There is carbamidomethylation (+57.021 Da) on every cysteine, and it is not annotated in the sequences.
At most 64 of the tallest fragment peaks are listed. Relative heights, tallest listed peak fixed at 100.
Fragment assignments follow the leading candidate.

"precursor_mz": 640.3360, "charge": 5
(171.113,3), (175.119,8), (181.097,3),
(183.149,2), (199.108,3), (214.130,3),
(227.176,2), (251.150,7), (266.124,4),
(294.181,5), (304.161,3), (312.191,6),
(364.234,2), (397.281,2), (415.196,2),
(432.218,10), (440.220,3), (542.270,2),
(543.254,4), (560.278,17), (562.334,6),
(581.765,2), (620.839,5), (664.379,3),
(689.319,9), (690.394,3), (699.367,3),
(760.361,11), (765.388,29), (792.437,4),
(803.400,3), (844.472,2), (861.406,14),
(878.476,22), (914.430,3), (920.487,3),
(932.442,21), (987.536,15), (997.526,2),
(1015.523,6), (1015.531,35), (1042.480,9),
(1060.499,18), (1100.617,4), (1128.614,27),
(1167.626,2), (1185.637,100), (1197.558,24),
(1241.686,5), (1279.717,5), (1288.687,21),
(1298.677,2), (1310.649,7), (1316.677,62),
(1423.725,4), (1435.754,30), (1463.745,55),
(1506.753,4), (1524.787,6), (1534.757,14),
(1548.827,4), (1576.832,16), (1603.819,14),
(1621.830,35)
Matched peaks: 175.119 -> y1, 304.161 -> y2, 432.218 -> y3, 560.278 -> y4, 689.319 -> y5, 760.361 -> y6, 861.406 -> y7, 932.442 -> y8, 1060.499 -> y9, 1197.558 -> y10, 1310.649 -> y11, 1423.725 -> y12, 1524.787 -> y13, 1621.830 -> y14, 214.130 -> b2, 440.220 -> b4, 765.388 -> b7, 878.476 -> b8, 1015.531 -> b9, 1128.614 -> b10, 1185.637 -> b11, 1316.677 -> b12, 1463.745 -> b13, 1576.832 -> b14, 415.196 -> y3-17, 542.270 -> y4-18, 543.254 -> y4-17, 914.430 -> y8-18, 1506.753 -> y13-18, 1603.819 -> y14-18, 997.526 -> b9-18, 1167.626 -> b11-18, 1298.677 -> b12-18, 987.536 -> a9, 1100.617 -> a10, 1288.687 -> a12, 1435.754 -> a13, 1548.827 -> a14, 171.113 -> internal-LG, 181.097 -> internal-PT-18, 199.108 -> internal-PT, 227.176 -> internal-LL, 251.150 -> internal-LH, 266.124 -> internal-HQ, 294.181 -> internal-LPT-18, 312.191 -> internal-LPT, 364.234 -> internal-LHL, 562.334 -> internal-PTLLH, 690.394 -> internal-PTLLHQ
Interpretation: GRPEPLDLHLGMFLPTLLHQATAEQQER
Confidence in the match: very high
Could also be: n/a
Molecular formula: C141H225N41O42S
Calculated monoisotopic mass: 3196.6452 Da
Intensity explained: 91%
Bonds covered: 23 of 27
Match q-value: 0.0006
Protein match: Acyl-coenzyme A oxidase (Acox1, A0A8C2MAW5)
Position in protein: 95-122
Organism: Cricetulus griseus

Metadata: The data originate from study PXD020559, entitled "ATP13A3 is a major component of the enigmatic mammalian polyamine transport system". Taxonomy: Cricetulus griseus. Recorded for this sample: strain: CHO cells; material: cells; extract: membrane fraction. Protease: trypsin. Recorded on Q Exactive HF. The peak lists were processed by MaxQuant, which moves fragments of known charge to their 1+ m/z.